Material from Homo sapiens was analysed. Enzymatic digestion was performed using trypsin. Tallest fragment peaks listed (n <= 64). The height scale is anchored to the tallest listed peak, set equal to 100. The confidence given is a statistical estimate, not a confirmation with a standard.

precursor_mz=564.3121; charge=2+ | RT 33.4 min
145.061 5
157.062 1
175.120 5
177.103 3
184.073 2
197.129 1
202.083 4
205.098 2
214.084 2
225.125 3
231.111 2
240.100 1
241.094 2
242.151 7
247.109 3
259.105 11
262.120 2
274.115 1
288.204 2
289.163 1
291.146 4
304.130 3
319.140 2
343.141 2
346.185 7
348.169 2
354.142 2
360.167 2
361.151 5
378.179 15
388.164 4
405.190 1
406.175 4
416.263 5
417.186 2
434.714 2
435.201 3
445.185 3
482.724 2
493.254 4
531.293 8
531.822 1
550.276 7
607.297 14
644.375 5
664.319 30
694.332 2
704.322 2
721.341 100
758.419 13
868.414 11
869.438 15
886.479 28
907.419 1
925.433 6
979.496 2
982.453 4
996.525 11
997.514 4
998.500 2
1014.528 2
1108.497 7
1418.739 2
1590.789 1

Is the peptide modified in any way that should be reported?
No modification to report.

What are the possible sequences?
IQQNLDQLR
Certainty: 0.99

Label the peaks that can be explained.
175.120 is y1, 225.125 is b2-NH3, 242.151 is b2, 288.204 is y2, 416.263 is y3, 531.293 is y4, 644.375 is y5, 758.419 is y6, 886.479 is y7, 996.525 is y8-H2O, 997.514 is y8-NH3, 1014.528 is y8

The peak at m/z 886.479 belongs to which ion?
The annotation at m/z 886.479 is y7, which stands for the last 7 residues (QNLDQLR), charge 1+.